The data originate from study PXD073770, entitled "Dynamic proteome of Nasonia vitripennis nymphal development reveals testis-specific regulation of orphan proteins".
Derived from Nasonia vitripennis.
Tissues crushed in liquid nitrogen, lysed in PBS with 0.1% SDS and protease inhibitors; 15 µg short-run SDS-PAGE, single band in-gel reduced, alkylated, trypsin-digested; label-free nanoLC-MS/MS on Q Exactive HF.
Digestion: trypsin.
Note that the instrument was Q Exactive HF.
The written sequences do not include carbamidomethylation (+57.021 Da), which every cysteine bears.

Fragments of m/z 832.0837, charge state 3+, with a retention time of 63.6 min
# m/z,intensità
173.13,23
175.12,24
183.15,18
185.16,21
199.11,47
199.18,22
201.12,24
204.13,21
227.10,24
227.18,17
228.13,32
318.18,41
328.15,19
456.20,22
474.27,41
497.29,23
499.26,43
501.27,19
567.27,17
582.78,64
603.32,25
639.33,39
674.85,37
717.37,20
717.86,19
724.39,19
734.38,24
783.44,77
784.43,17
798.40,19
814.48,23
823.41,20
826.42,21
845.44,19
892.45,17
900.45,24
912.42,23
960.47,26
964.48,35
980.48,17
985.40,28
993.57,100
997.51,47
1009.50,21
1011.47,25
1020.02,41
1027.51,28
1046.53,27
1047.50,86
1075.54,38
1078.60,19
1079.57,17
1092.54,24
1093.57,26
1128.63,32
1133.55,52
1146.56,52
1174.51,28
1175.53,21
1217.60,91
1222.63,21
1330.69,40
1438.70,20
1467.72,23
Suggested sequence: TPEQGAQTTIHLAVSDELEGVNGK (confidence 99%)
Precursor error: -2.2 ppm; Share of listed intensity explained: 47%; Source protein: Retinol dehydrogenase 14 (100123849, A0A7M7TDV8); Order not shown by the fragments: G5-I10, E17-L18, G20-V21, G23-K24
Fragment annotation: 199.11 [b2], 204.13 [y2], 227.10 [internal PE], 318.18 [y3], 328.15 [b3], 456.20 [b4], 474.27 [y5], 582.78 [b11(2+)], 603.32 [y6], 639.33 [b12(2+)], 674.85 [b13(2+)], 724.39 [b14(2+)], 734.38 [y14(2+)], 798.40 [y23(3+)], 826.42 [parent-17(3+)], 845.44 [y8], 960.47 [y9], 1009.50 [b10-18], 1020.02 [y20(2+)], 1027.51 [b10], 1047.50 [y10], 1075.54 [y21-17(2+)], 1146.56 [y11], 1217.60 [y12], 1330.69 [y13], 1467.72 [y14]